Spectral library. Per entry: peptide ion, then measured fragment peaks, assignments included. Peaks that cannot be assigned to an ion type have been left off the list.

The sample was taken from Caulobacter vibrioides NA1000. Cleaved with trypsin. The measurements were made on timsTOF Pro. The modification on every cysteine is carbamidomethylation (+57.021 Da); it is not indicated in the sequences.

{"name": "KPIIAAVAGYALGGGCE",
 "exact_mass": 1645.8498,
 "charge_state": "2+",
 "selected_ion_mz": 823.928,
 "msms": [[308.097,931,"y2"],[479.157,446,"y5"],[592.241,446,"y6"],[693.465,918,"b7"],[814.940,918,"parent-18(2+)"],[821.521,392,"b9"],[883.353,999,"y9"],[954.393,203,"y10"],[984.587,756,"b10"],[1053.485,581,"y11"],[1168.714,189,"b12"]]}
Assignment confidence: 99%

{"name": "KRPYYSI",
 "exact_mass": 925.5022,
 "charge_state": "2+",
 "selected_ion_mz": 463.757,
 "msms": [[219.134,23,"y2"],[264.647,30,"b4-17(2+)"],[268.175,47,"b2-17"],[285.200,68,"b2"],[354.696,18,"b5(2+)"],[364.188,23,"y3-18"],[364.246,18,"b3-18"],[382.195,54,"y3"],[424.182,36,"int PYY"],[517.321,235,"a4"],[528.291,124,"b4-17"],[545.317,220,"b4"],[642.308,62,"y5"],[680.386,999,"a5"],[691.353,180,"b5-17"],[708.381,523,"b5"],[767.419,213,"a6"],[777.399,439,"b6-18"],[795.411,634,"b6"],[798.412,53,"y6"],[926.507,256,"parent"]]}
Assignment confidence: 90%